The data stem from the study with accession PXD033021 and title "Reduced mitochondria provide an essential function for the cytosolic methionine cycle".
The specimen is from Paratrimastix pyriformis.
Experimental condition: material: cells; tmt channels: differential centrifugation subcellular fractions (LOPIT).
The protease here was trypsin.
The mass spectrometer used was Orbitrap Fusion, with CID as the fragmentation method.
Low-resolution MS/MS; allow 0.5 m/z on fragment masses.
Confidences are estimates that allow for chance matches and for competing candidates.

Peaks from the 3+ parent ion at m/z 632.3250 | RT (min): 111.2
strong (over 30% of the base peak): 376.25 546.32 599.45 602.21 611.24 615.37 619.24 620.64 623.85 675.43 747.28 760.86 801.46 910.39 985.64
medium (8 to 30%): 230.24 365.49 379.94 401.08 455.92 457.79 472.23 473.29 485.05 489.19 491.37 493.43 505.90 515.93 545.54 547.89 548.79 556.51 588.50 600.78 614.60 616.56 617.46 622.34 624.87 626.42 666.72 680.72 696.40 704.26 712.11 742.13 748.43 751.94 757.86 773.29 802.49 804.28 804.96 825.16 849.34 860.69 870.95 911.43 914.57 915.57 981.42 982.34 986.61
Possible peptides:
* [TMT6plex]-LNTGWLAYQFC[Carbamidomethyl]HR: 0.99
Formula: C84[13C]4H128N23[15N]O21S | Calculated mass: 1893.9511 Da | Precursor error: +1.1 ppm | Share of listed intensity explained: 43% | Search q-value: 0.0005 | Protein match: Uncharacterized protein (PAPYR_7185, A0ABQ8UF43) | Position in protein: 41-53 | Precursor neutral mass: 1893.953 Da | Residues the ladder does not order: L1-G4, C11-R13
Ions assigned: {"602.21": "y(4)-NH3", "801.46": "b(5)", "619.24": "y(4)", "615.37": "b(4)", "747.28": "y(5)", "985.64": "b(7)", "910.39": "y(6)", "914.57": "b(6)", "457.79": "b(6)++", "547.89": "y(8)++", "455.92": "y(6)++", "981.42": "y(7)", "626.42": "p-H2O+++", "911.43": "y(6) isotope", "802.49": "b(5) isotope", "748.43": "y(5) isotope", "491.37": "y(7)++", "472.23": "y(3)", "616.56": "b(4) isotope", "915.57": "b(6) isotope", "493.43": "b(7)++", "986.61": "b(7) isotope"}